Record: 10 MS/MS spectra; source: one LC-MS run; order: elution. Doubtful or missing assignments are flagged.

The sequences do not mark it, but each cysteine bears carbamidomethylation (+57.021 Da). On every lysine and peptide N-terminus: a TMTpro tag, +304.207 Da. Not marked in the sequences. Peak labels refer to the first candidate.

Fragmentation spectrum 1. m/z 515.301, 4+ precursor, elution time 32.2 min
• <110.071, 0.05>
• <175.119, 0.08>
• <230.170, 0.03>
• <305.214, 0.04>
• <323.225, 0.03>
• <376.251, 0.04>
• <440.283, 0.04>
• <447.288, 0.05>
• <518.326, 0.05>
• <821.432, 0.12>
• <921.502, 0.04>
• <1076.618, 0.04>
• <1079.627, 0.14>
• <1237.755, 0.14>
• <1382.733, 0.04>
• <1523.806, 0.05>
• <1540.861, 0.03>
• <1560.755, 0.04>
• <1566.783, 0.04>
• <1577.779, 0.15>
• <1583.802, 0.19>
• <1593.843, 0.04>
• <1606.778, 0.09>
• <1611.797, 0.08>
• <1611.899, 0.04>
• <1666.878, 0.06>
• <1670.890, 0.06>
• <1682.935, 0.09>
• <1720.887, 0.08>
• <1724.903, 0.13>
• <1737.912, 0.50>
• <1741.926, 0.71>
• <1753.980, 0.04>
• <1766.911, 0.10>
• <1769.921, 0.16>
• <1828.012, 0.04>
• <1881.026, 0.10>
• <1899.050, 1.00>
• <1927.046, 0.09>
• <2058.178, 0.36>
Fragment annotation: y1 (175.119), y11 (1540.861), y12 (1611.899), y13 (1682.935), b1 (376.251), b2 (447.288), b3 (518.326), parent (2058.178), whole tag (305.214)
Best hit: AAAGKAELELELGR + a sodium ion in place of a proton (+21.982 Da) (site open) (40%)
Precursor neutral mass: 2057.175 Da

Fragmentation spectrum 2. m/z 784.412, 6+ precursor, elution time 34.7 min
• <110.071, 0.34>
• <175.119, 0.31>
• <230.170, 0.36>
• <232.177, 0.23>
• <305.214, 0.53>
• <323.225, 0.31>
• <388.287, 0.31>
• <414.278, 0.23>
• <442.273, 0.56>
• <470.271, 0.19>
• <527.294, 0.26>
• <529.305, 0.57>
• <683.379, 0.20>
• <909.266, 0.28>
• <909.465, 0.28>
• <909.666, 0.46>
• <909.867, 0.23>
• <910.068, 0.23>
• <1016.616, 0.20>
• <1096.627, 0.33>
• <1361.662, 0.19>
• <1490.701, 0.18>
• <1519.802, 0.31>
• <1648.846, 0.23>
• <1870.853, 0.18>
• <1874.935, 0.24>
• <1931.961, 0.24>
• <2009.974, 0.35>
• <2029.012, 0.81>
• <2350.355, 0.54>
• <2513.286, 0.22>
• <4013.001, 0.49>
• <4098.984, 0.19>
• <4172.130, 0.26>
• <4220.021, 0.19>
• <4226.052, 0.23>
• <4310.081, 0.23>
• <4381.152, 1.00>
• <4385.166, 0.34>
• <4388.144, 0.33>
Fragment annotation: y1 (175.119), y4 (470.271), y5 (527.294), y7 (1016.616), y12 (1519.802), y13 (1648.846), y15 (1874.935), y16 (1931.961), y17 (2029.012), b1 (442.273), b2 (529.305), b4 (683.379), a1 (414.278), immonium H (110.071), whole tag (305.214)
Best hit: HSPGVSKEDSEEQTVKPGPEEGTSEEGKGPPTR, carrying a sodium ion in place of a proton (+21.982 Da) at an undetermined site (40%)
Precursor neutral mass: 4700.428 Da

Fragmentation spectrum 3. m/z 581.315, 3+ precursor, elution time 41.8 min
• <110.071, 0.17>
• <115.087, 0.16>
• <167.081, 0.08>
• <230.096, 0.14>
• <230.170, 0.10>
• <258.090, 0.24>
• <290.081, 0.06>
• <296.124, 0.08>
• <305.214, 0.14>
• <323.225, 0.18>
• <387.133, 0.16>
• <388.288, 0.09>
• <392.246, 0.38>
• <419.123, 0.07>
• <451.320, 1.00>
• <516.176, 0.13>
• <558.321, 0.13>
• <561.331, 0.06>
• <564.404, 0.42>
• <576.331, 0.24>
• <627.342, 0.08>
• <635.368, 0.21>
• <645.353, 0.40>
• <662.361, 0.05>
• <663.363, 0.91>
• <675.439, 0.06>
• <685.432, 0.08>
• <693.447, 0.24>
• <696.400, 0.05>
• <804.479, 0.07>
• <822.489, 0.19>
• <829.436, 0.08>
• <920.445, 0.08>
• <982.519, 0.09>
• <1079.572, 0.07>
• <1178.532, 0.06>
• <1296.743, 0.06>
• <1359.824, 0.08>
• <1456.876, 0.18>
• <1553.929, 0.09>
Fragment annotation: y1 (451.320), y2 (564.404), y3 (693.447), y4 (822.489), y5 (982.519), y6 (1079.572), b1 (392.246), b3 (576.331), b4 (663.363), b6 (920.445), b8 (1178.532), y3-H2O (675.439), y4-H2O (804.479), b3-H2O (558.321), b4-H2O (645.353), a4 (635.368), int(PC-CO) (230.096), int(PC) (258.090), int(CE) (290.081), int(PCE) (387.133), int(CEE) (419.123), int(PCEE) (516.176), whole tag (305.214)
Best hit: SPSSPCEEIK (99%)
Precursor neutral mass: 1740.923 Da; Residues whose order the peaks leave open: P2-S3

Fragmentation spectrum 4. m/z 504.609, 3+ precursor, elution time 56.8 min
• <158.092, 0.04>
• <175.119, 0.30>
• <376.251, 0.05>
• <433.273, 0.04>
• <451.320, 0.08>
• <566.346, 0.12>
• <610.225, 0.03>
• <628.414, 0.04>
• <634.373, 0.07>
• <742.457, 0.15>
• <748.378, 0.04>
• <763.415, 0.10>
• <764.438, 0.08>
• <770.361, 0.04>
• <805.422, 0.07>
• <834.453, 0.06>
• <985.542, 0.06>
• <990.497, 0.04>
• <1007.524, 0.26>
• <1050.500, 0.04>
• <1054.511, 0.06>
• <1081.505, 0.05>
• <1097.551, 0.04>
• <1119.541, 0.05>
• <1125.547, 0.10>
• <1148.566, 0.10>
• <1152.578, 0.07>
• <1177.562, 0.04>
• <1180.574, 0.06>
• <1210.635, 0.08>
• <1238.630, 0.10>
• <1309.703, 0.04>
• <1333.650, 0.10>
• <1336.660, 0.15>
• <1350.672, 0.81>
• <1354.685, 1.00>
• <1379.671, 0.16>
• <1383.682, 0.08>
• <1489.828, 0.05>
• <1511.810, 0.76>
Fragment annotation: y1 (175.119), y6 (628.414), y7 (742.457), y10 (1007.524), b1 (376.251), b5 (770.361), b8 (1054.511), b9 (1125.547), b10 (1238.630), y1-NH3 (158.092), y10-NH3 (990.497), y11-NH3 (1119.541), a9 (1097.551), a10 (1210.635), parent (1511.810)
Best hit: AEAGDNLGALVR, carrying a sodium ion in place of a proton (+21.982 Da) at an undetermined site (90%)
Precursor neutral mass: 1510.805 Da

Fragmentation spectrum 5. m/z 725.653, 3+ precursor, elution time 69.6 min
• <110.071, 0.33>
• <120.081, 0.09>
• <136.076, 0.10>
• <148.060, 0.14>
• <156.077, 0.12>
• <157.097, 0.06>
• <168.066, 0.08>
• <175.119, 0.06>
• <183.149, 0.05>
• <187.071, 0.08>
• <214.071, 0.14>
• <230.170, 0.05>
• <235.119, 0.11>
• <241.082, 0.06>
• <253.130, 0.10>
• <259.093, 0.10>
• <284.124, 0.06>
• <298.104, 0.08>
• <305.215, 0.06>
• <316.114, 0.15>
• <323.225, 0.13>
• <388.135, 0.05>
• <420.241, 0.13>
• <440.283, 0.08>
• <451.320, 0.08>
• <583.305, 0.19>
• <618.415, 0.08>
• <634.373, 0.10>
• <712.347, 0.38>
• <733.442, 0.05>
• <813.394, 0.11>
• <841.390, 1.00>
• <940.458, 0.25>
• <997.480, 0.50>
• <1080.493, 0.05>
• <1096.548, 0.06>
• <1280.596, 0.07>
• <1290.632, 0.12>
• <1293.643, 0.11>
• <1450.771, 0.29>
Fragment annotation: y1 (148.060), b1 (420.241), b2 (583.305), b3 (712.347), b4 (841.390), b5 (940.458), b6 (997.480), b7 (1096.548), y2-H2O (259.093), y3-H2O (388.135), b9-H2O (1280.596), a4 (813.394), int(VG) (157.097), int(EG) (187.071), int(EGE-H2O) (298.104), int(EGE) (316.114), immonium Y (136.076), whole tag (305.215)
Best hit: DYEEVGVDSVEGEGEEE (99%)
Precursor neutral mass: 2173.937 Da; Residues whose order the peaks leave open: D8-E16

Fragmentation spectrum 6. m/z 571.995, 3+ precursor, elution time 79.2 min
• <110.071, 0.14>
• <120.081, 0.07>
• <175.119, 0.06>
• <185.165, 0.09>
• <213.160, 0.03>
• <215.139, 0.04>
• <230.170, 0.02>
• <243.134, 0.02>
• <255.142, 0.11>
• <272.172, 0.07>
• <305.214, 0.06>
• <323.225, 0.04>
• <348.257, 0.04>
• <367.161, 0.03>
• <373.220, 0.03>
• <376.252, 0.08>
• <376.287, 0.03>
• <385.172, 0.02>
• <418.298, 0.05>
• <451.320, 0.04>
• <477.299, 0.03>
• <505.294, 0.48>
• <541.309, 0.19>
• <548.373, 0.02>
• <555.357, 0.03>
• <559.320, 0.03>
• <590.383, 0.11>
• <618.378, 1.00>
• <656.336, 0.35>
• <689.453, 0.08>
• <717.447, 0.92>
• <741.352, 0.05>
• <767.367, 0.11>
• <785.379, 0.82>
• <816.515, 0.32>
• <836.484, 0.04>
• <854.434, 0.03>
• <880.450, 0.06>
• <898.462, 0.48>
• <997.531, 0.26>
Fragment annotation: y1 (175.119), y2 (272.172), y3 (373.220), y5 (541.309), y6 (656.336), y7 (785.379), y8 (898.462), y9 (997.531), b1 (376.252), b2 (505.294), b3 (618.378), b4 (717.447), b5 (816.515), y2-NH3 (255.142), y7-H2O (767.367), y8-H2O (880.450), a1 (348.257), a2 (477.299), a3 (590.383), a4 (689.453), int(LV-CO) (185.165), int(LV) (213.160), int(EL-CO) (215.139), int(EL) (243.134), int(DS(-h2o)VT) (385.172), whole tag (305.214)
Best hit: AELVVIEDS(-h2o)VTPR (65%); or AELVVIED(-h2o)SVTPR (15%); or AELVVIEDSVT(-h2o)PR (5%)
Precursor neutral mass: 1712.963 Da

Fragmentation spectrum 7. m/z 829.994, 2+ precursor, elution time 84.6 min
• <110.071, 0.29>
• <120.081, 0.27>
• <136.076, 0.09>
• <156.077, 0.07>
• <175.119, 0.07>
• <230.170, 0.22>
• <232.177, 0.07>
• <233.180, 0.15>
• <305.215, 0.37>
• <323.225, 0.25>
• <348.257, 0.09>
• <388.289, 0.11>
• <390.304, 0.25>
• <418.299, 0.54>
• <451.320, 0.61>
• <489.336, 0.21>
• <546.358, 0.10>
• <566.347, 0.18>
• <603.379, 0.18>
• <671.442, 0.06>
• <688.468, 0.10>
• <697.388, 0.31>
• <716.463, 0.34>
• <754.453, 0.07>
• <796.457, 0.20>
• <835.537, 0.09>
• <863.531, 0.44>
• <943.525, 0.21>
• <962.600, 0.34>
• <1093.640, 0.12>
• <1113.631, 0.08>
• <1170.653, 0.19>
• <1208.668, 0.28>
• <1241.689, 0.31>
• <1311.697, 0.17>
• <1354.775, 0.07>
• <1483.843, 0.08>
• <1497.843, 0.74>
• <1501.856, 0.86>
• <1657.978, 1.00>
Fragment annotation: y1 (451.320), y2 (566.347), y3 (697.388), y4 (796.457), y5 (943.525), y7 (1113.631), y8 (1170.653), y9 (1241.689), b1 (418.299), b2 (489.336), b3 (546.358), b4 (603.379), b5 (716.463), b6 (863.531), b7 (962.600), b8 (1093.640), b9 (1208.668), a1 (390.304), a5 (688.468), a6 (835.537), immonium F (120.081), whole tag (305.215)
Best hit: IAGGLFVMDK (99%)
Precursor neutral mass: 1657.973 Da; Residues whose order the peaks leave open: none

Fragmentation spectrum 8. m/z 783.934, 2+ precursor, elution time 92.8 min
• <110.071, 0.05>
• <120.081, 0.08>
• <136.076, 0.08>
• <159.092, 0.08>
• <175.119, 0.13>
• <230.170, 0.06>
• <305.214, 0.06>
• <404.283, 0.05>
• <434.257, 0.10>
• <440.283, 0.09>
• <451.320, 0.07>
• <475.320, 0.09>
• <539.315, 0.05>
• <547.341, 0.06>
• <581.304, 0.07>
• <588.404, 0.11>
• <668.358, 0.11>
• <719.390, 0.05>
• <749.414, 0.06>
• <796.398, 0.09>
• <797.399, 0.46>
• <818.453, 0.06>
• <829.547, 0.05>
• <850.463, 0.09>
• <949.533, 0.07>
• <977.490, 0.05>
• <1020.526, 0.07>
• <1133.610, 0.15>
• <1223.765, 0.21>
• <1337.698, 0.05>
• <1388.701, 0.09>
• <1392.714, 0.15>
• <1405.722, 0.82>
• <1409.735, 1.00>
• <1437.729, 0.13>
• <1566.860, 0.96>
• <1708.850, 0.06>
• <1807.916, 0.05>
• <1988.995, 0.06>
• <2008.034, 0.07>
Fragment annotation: y1 (175.119), y7 (818.453), y8 (1020.526), y9 (1133.610), b1 (434.257), b2 (547.341), b3 (749.414), b4 (850.463), b5 (949.533), parent (1566.860), immonium W (159.092), whole tag (305.214)
Best hit: ELW(ox)TVLSGWR (40%)
Precursor neutral mass: 1565.853 Da

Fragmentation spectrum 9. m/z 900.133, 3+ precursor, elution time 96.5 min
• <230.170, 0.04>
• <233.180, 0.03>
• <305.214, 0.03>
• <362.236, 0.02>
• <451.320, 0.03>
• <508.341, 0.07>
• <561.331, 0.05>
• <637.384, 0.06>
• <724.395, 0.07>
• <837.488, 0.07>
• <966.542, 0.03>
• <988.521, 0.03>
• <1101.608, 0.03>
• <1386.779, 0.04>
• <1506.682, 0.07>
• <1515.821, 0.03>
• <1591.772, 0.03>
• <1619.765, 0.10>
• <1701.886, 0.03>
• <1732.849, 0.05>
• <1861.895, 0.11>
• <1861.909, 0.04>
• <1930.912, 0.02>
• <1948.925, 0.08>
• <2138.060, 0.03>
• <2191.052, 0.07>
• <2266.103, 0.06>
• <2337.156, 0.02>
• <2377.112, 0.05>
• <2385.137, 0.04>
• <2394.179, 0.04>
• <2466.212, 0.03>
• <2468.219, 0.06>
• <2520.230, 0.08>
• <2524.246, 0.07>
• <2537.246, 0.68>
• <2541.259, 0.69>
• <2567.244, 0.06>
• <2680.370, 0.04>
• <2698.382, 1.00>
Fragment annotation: no ion series assigned
Best hit: unknown
Precursor neutral mass: 2697.377 Da

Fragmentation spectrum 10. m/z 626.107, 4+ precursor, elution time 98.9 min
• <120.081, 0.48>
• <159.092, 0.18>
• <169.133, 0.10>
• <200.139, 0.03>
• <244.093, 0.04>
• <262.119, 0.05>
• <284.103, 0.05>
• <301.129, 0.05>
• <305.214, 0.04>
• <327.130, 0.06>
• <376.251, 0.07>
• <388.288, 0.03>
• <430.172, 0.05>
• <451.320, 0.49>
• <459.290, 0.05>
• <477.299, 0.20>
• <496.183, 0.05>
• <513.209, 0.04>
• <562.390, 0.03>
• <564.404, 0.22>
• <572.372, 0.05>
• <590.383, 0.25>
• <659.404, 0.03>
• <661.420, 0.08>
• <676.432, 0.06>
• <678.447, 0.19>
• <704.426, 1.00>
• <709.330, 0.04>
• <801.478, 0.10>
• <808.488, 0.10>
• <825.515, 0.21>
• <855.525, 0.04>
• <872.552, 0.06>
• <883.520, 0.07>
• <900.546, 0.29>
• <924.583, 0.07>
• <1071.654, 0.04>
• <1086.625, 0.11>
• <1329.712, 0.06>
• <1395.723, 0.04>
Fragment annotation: y1 (451.320), y2 (564.404), y3 (678.447), y4 (825.515), y5 (924.583), y6 (1071.654), b1 (376.251), b2 (477.299), b3 (590.383), b4 (704.426), b5 (801.478), b6 (900.546), b7 (1086.625), b9 (1329.712), y3-NH3 (661.420), y4-NH3 (808.488), b2-H2O (459.290), b3-H2O (572.372), b6-NH3 (883.520), a3 (562.390), a4 (676.432), a6 (872.552), int(NE) (244.093), int(FN) (262.119), int(WN) (301.129), int(WNE) (430.172), immonium F (120.081), immonium W (159.092), whole tag (305.214)
Best hit: ATLNPVWNETFVFNLK (99%)
Precursor neutral mass: 2500.399 Da; Residues whose order the peaks leave open: N8-E9

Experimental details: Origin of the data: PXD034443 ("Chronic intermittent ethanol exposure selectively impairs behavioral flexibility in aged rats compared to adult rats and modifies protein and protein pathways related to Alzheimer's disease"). Origin (species): Rattus norvegicus. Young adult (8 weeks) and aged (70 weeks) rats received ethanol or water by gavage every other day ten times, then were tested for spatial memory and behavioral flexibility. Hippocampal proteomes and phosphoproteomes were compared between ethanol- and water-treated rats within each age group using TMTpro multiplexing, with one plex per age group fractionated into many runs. Recorded for this sample: material: hippocampus; time: aged (70 weeks old at start); tmt mix: ethanol gavage and water gavage rats; fraction: 18. Proteins were subjected to digestion with trypsin. Note that the instrument was Q Exactive HF.